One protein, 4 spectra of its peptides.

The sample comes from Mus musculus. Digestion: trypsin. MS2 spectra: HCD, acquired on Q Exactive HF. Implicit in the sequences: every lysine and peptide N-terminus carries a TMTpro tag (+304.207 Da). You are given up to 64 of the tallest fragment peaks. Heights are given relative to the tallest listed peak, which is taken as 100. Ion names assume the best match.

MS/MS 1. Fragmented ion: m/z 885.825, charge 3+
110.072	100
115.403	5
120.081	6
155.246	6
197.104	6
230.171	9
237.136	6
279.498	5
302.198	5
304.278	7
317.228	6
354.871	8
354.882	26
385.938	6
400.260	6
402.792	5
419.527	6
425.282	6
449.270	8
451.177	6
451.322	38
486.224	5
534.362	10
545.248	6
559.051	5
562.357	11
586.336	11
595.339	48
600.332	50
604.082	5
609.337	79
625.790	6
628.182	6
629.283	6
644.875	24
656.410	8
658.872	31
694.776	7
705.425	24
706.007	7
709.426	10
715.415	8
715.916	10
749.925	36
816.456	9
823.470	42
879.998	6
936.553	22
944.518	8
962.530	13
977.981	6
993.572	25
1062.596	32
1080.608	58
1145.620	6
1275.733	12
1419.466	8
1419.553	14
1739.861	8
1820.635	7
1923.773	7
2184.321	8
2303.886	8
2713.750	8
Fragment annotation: 110.072 Imm-H, 120.081 Imm-F, 237.136 int. HV, 449.270 b2, 451.322 y1, 534.362 a3, 562.357 b3, 600.332 b9-H2O++, 609.337 b9++, 658.872 b10++, 705.425 y4-CH4SO, 709.426 b4, 715.415 b11++, 715.916 b11++ isotope, 749.925 b12-H2O++, 823.470 b5, 879.998 b14++, 936.553 b6, 962.530 y6-CH4SO, 993.572 b7, 1062.596 b8-H2O, 1080.608 b8, 1275.733 y9-CH4SO
Suggested sequence: GSIFNLGSHVLSLEQGNM[Oxidation]K
Estimated probability: 99%

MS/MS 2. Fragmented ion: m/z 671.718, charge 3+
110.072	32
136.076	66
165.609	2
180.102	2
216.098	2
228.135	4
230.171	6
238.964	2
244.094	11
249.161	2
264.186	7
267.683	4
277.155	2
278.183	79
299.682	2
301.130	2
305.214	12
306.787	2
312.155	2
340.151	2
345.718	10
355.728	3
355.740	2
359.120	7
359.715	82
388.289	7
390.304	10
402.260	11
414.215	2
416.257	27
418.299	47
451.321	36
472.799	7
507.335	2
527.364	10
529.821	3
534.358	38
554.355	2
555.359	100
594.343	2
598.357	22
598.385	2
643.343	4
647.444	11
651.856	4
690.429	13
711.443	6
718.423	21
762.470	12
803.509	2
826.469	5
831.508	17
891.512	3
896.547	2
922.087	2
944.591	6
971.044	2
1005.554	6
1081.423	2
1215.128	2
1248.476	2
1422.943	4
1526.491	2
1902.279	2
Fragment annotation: 110.072 Imm-H, 136.076 Imm-Y, 216.098 int. NE-CO, 228.135 int. LN, 244.094 int. NE, 249.161 int. YL-CO, 267.683 y2-CH4SO++, 277.155 int. YL, 278.183 b2++, 299.682 y2++, 301.130 int. HY, 305.214 tag ion, 359.120 int. NED, 359.715 b3++, 390.304 a1, 414.215 int. HYL, 416.257 b4++, 418.299 b1, 451.321 y1, 472.799 b5++, 527.364 a2, 529.821 b6++, 534.358 y2-CH4SO, 555.359 b2, 594.343 b7++, 598.357 y2, 643.343 b8-NH3++, 647.444 y3-CH4SO, 651.856 b8++, 690.429 a3, 711.443 y3, 718.423 b3, 762.470 y4-CH4SO, 803.509 a4, 826.469 y4, 831.508 b4, 891.512 y5-CH4SO, 944.591 b5, 1005.554 y6-CH4SO
Suggested sequence: IHYLLNEDIM[Oxidation]K
Estimated probability: 99%

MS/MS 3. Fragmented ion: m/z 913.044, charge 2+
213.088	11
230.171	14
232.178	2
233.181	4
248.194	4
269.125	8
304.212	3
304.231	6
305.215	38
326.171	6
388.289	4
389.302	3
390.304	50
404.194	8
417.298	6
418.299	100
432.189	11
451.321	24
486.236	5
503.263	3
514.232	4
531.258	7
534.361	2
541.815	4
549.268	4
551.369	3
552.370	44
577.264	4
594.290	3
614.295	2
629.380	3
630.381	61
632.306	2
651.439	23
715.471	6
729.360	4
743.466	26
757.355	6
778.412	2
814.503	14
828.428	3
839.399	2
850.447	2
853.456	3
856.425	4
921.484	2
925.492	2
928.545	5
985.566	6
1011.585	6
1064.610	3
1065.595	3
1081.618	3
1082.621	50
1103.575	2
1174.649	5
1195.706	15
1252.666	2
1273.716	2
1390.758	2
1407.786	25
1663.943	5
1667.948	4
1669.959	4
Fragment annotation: 213.088 int. PD, 269.125 int. PGN, 305.215 tag ion, 326.171 int. PDL, 390.304 a1, 418.299 b1, 432.189 int. PGNY, 451.321 y1, 531.258 int. PGNYV, 534.361 y2-H2O, 541.815 y7++, 552.370 y2, 594.290 int. PDLPGN, 630.381 b3, 632.306 int. PGNYVT, 651.439 y3, 715.471 a4, 743.466 b4, 814.503 y4, 928.545 y5, 985.566 y6, 1011.585 b7, 1064.610 y7-H2O, 1065.595 y7-NH3, 1082.621 y7, 1174.649 b8, 1195.706 y8, 1273.716 b9, 1390.758 y10-NH3, 1407.786 y10
Suggested sequence: LPDLPGNYVTK
Estimated probability: 99%

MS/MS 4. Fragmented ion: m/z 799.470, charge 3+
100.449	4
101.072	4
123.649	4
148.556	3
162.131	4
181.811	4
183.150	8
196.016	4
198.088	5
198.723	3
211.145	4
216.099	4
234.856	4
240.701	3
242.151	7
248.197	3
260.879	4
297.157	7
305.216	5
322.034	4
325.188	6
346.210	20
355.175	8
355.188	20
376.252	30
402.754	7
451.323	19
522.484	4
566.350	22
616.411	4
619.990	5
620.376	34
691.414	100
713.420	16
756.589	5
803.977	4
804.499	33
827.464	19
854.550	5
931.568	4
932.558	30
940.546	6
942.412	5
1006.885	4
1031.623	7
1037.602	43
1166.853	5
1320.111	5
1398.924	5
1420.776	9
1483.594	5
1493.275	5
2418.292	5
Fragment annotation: 101.072 Imm-Q, 183.150 int. LP-CO, 198.088 int. NT-H2O, 211.145 int. LP, 216.099 int. NT, 242.151 int. LQ, 305.216 tag ion, 325.188 int. PLN, 376.252 b1, 451.323 y1, 566.350 y2, 620.376 b3, 691.414 b4, 713.420 y3, 804.499 b5, 827.464 y4, 932.558 b6, 940.546 y5, 1031.623 b7, 1037.602 y6
Suggested sequence: APFALQVNTLPLNFDK
Estimated probability: 99%

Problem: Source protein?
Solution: Pregnancy zone protein (Pzp, Q61838).

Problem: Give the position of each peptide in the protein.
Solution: IHYLLNEDIMK (477-487), GSIFNLGSHVLSLEQGNMK (502-520), LPDLPGNYVTK (1323-1333), APFALQVNTLPLNFDK (1358-1373).

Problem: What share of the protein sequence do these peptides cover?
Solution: Of the 1495 residues in the protein, the peptides cover 57, or 4%.